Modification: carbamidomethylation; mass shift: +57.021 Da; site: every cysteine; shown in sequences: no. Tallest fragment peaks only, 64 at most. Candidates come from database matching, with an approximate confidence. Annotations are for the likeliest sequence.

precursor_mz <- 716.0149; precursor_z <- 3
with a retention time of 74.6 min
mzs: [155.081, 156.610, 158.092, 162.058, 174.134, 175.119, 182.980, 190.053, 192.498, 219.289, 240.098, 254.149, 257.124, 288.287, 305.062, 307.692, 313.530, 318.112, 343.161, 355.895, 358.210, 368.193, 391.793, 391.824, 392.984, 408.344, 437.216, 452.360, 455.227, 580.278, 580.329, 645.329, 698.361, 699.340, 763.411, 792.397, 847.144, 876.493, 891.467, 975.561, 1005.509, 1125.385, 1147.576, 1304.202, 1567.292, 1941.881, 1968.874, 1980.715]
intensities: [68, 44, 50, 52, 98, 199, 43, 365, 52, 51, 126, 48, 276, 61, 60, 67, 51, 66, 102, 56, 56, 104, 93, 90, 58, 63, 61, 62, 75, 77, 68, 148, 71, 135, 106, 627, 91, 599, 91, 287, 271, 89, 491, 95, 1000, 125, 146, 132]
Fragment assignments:
- 158.092: y1-NH3
- 162.058: a1
- 175.119: y1
- 190.053: b1
- 254.149: internal PGV
- 257.124: internal AAN
- 318.112: b2
- 368.193: internal PGVN
- 455.227: internal PGVNS
- 645.329: y5
- 792.397: y6
- 891.467: y7
- 1005.509: y8
- 1147.576: y10
Putative IDs:
#1 (ac)-M(ox)QQPGVNSVAANVFNQIDR (strong, 90%)
Mods: acetylation on the N-terminus and oxidation on M1
Monoisotopic mass: 2145.0273 Da
Precursor mass error: -2.1 ppm
Protein match: Putative programmed cell death protein (A0A3Q0KMJ7)
Location: 1-19
Precursor neutral mass: 2145.023 Da
Order taken from the database: Q3-V9, N15-D18

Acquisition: The sample material stems from Schistosoma mansoni. Conditions of this sample: material: esophageal fragment of adult worm; time: adult, 45 days after mouse infection. enzyme=trypsin. Run on Q Exactive HF.